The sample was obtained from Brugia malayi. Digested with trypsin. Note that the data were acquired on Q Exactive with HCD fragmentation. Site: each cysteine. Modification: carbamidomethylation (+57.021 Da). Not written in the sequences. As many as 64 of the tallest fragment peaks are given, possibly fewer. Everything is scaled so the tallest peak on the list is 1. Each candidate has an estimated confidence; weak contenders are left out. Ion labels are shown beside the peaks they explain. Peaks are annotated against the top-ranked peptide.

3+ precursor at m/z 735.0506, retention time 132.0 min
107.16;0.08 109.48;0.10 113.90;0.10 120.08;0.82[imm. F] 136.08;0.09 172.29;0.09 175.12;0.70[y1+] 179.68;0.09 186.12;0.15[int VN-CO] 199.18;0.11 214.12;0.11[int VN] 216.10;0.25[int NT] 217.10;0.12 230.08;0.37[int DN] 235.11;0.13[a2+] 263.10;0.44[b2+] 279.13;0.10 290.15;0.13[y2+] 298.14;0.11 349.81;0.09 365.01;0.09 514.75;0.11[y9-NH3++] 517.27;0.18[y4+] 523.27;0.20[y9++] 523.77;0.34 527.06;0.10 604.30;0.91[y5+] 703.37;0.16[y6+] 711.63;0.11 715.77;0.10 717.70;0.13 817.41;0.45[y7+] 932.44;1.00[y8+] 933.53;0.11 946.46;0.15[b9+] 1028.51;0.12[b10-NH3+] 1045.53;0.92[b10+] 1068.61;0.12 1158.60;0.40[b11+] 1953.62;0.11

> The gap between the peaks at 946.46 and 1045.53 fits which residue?
Taking the difference yields 99.07, in agreement with valine (V), residue mass 99.07.

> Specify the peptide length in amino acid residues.
Number of residues: 20.

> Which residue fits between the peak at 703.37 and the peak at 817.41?
It works out to 114.04, which fits asparagine (N) (residue mass 114.04).

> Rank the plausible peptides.
  FDVNTAAINVLIDNVSNLDR	very high, 99%

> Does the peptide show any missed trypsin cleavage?
Missed cleavages: none.

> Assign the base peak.
m/z 932.44, ion y8+, the last 8 residues (DNVSNLDR), charge 1+.